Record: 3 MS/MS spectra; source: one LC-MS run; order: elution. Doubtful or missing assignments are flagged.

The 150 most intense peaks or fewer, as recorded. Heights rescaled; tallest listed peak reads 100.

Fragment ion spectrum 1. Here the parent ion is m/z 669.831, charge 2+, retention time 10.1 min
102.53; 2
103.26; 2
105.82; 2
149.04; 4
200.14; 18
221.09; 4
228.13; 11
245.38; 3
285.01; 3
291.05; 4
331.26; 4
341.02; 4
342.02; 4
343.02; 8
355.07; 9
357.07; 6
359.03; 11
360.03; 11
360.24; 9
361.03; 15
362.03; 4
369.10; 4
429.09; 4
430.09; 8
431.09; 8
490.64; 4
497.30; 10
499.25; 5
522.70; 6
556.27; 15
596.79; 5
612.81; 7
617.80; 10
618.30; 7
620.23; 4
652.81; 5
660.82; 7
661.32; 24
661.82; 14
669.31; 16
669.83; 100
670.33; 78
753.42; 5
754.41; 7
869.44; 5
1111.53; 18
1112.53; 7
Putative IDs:
1. LNRLC[Carbamidomethyl]EGSSFR - 60%
Matched peaks: 200.14 -> a2, 228.13 -> b2, 556.27 -> y9^2, 660.82 -> precursor-18^2, 661.32 -> precursor-17^2, 661.82 -> precursor-17^2 iso1, 669.83 -> precursor^2, 670.33 -> precursor^2 iso1, 1111.53 -> y9, 1112.53 -> y9 iso1

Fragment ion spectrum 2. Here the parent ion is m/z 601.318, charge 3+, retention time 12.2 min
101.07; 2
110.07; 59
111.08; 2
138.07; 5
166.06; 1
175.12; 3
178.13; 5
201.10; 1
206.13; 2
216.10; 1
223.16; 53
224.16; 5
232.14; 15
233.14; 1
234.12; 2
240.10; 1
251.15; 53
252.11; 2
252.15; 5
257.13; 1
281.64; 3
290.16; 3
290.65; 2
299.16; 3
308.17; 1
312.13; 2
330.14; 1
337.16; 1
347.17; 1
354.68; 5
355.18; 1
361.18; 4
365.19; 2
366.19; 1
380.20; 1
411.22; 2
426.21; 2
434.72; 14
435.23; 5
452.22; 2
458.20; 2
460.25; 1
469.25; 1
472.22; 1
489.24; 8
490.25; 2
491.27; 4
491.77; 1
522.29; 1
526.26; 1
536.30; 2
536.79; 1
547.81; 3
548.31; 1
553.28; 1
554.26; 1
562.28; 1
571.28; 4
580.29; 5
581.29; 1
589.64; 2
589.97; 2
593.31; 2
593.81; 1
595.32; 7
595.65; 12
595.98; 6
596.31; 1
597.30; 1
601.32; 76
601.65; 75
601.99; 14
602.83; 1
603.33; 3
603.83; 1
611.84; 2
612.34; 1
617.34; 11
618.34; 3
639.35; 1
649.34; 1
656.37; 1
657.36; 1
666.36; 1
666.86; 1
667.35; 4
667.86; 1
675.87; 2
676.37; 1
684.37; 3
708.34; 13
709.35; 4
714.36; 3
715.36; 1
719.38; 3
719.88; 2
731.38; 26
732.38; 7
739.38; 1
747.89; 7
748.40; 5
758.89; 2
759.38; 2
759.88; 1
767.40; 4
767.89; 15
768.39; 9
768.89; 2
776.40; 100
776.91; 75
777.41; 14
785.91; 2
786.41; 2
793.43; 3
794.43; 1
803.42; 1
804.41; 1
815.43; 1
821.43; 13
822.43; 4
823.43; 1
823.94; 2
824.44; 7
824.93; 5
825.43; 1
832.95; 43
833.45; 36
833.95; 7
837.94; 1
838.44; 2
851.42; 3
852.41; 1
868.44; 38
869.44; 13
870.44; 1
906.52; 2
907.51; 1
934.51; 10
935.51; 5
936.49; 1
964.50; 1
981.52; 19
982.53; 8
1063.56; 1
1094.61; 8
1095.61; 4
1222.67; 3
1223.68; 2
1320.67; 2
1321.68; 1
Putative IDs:
1. HLGGSQQLLHNKQEGR - 99%
From protein: Semenogelin-1 (SEMG1, P04279)
Residues: 99-114
Taxon: Homo sapiens
Matched peaks: 101.07 -> immonium Q, 110.07 -> immonium H, 111.08 -> immonium H iso1, 175.12 -> y1, 216.10 -> SQ internal, 223.16 -> a2, 224.16 -> a2 iso1, 232.14 -> y2, 233.14 -> y2 iso1, 251.15 -> b2, 252.11 -> HN internal, 252.15 -> b2 iso1, 257.13 -> QQ internal, 281.64 -> b6-18^2, 290.16 -> b3-18, 290.65 -> b6^2, 308.17 -> b3, 330.14 -> GGSQ internal, 354.68 -> b7^2, 355.18 -> b7^2 iso1, 361.18 -> y3, 365.19 -> b4, 380.20 -> HNK internal, 411.22 -> b8^2, 426.21 -> y7-17^2, 434.72 -> y7^2, 435.23 -> y7^2 iso1, 452.22 -> b5, 472.22 -> y4-17, 489.24 -> y4, 490.25 -> y4 iso1, 491.27 -> y8^2, 491.77 -> y8^2 iso1, 547.81 -> y9^2, 548.31 -> y9^2 iso1, 562.28 -> b6-18, 580.29 -> b6, 581.29 -> b6 iso1, 593.31 -> b11^2, 593.81 -> b11^2 iso1, 595.32 -> precursor-18^3, 595.65 -> precursor-17^3, 595.98 -> precursor-17^3 iso1, 596.31 -> precursor-17^3 iso2, 601.32 -> precursor^3, 601.65 -> precursor^3 iso1, 601.99 -> precursor^3 iso2, 603.33 -> y10-17^2, 603.83 -> y10-17^2 iso1, 611.84 -> y10^2, 612.34 -> y10^2 iso1, 617.34 -> y5, 618.34 -> y5 iso1, 657.36 -> b12^2, 667.35 -> y11-17^2, 667.86 -> y11-17^2 iso1, 675.87 -> y11^2, 676.37 -> y11^2 iso1, 708.34 -> b7, 709.35 -> b7 iso1, 714.36 -> y6-17, 715.36 -> y6-17 iso1, 719.38 -> y12^2, 719.88 -> y12^2 iso1, 731.38 -> y6, 732.38 -> y6 iso1, 739.38 -> y13-17^2, 747.89 -> y13^2, 748.40 -> y13^2 iso1, 767.40 -> y14-18^2, 767.89 -> y14-17^2, 768.39 -> y14-17^2 iso1, 768.89 -> y14-17^2 iso2, 776.40 -> y14^2, 776.91 -> y14^2 iso1, 777.41 -> y14^2 iso2, 785.91 -> b14^2, 786.41 -> b14^2 iso1, 793.43 -> a8, 794.43 -> a8 iso1, 803.42 -> b8-18, 821.43 -> b8, 822.43 -> b8 iso1, 823.43 -> b8 iso2, 823.94 -> y15-18^2, 824.44 -> y15-17^2, 824.93 -> y15-17^2 iso1, 825.43 -> y15-17^2 iso2, 832.95 -> y15^2, 833.45 -> y15^2 iso1, 833.95 -> y15^2 iso2, 851.42 -> y7-17, 852.41 -> y7-17 iso1, 868.44 -> y7, 869.44 -> y7 iso1, 870.44 -> y7 iso2, 906.52 -> a9, 907.51 -> a9 iso1, 934.51 -> b9, 964.50 -> y8-17, 981.52 -> y8, 982.53 -> y8 iso1, 1094.61 -> y9, 1095.61 -> y9 iso1, 1222.67 -> y10, 1223.68 -> y10 iso1

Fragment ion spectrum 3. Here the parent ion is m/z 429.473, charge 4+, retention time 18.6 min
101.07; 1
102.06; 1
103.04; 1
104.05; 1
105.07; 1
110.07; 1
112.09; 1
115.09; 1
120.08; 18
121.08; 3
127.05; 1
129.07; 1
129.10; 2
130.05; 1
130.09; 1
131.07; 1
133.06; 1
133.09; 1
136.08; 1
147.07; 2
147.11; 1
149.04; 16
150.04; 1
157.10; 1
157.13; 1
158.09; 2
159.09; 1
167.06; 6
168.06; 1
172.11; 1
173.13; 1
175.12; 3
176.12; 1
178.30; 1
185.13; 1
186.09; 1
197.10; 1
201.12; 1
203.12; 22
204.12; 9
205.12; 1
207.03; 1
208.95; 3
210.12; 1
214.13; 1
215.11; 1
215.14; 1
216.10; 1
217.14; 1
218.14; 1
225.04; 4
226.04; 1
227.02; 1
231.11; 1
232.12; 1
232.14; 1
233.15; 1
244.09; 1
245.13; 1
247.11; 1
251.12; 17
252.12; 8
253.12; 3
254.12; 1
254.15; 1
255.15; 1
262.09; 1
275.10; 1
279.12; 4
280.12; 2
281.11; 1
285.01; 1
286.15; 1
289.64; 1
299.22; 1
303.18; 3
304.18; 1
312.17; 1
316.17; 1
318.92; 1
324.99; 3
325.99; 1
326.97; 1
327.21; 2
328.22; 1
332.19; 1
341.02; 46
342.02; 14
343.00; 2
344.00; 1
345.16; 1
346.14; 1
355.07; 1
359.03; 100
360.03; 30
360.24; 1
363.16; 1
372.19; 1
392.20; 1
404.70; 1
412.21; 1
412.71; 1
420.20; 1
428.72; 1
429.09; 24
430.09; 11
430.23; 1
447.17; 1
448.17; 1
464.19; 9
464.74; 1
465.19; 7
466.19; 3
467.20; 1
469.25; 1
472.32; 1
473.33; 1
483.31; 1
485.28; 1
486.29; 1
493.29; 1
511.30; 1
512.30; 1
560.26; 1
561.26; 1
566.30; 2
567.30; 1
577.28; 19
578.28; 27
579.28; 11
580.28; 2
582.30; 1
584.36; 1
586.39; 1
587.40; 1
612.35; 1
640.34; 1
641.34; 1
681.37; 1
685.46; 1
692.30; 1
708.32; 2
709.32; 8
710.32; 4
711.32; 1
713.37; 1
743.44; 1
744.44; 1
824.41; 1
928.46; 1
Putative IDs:
1. GRLPSEFSQFPHGQK - 90%
From protein: Semenogelin-1 (SEMG1, P04279)
Residues: 30-44
Taxon: Homo sapiens
Matched peaks: 101.07 -> immonium Q, 102.06 -> immonium E, 110.07 -> immonium H, 112.09 -> immonium R-17, 120.08 -> immonium F, 121.08 -> immonium F iso1, 129.10 -> y1-18, 130.09 -> y1-17, 147.11 -> y1, 197.10 -> b2-17, 214.13 -> b2, 299.22 -> a3, 327.21 -> b3, 328.22 -> b3 iso1, 332.19 -> y3, 412.71 -> y7-17^2, 464.74 -> y8^2, 469.25 -> y4, 483.31 -> a5, 493.29 -> b5-18, 511.30 -> b5, 566.30 -> y5, 567.30 -> y5 iso1, 612.35 -> a6, 640.34 -> b6, 641.34 -> b6 iso1, 713.37 -> y6, 824.41 -> y7-17, 928.46 -> y8

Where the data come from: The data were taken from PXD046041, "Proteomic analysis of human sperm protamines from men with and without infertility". The sample was sourced from Homo sapiens. The sample: material: sperm; extract: acid-extracted protamines, gel bands of protamine 1 and 2. Peptides were produced with trypsin as the protease. Note that the instrument was Orbitrap Fusion Lumos.